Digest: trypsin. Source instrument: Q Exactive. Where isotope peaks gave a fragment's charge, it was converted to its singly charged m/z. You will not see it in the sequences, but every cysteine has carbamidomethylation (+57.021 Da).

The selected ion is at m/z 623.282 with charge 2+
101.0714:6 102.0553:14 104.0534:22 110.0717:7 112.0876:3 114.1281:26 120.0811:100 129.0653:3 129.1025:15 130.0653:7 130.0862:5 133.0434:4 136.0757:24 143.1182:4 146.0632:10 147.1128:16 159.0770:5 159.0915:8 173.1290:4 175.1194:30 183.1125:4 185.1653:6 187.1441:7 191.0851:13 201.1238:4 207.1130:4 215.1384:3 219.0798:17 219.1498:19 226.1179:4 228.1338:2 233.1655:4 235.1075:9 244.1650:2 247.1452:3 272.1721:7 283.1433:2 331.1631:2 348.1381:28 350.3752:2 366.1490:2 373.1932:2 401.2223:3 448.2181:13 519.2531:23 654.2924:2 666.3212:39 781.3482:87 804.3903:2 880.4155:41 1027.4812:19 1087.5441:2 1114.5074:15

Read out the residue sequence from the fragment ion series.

The precursor has m/z 623.282 and charge 2+, which gives a neutral mass of 1244.549 Da.

y series from the C-terminal end, starting value H2O + H+ (19.018):
y1 175.1194: +156.1016 = R
y? 448.2181: +273.0987 = a gap that could be C(+57.02) + L/I, or S + W
y? 519.2531: +71.0350 = A
y? 666.3212: +147.0681 = F
y? 781.3482: +115.0270 = D
y? 880.4155: +99.0673 = V
y? 1027.4812: +147.0657 = F
y? 1114.5074: +87.0262 = S
Last y -> MH+ (whole peptide): 131.05 = M

b series read N-terminus first; origin at a proton (1.007):
b2 219.0798: +218.0725 = a gap that could be A + M(+15.99), or M + S
b3 366.1490: +147.0692 = F

These steps get as far as MSFVDFA[273.0987]R, leaving the gaps open.

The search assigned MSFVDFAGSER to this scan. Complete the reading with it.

- GSE: calculated 273.096, observed 273.0987
Whole peptide: calculated 1244.550 Da, measured 1244.549.

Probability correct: 99%
Assigned peaks: 101.0714 internal AG-CO, 102.0553 imm(E), 104.0534 imm(M), 112.0876 imm(R-NH3), 120.0811 imm(F), 129.0653 internal AG, 175.1194 y1, 191.0851 a2, 207.1130 internal SF-CO, 219.0798 b2, 219.1498 internal FV-CO, 235.1075 internal SF, 247.1452 internal FV, 348.1381 b3-H2O, 366.1490 b3, 448.2181 y4, 519.2531 y5, 666.3212 y6, 781.3482 y7, 880.4155 y8, 1027.4812 y9, 1114.5074 y10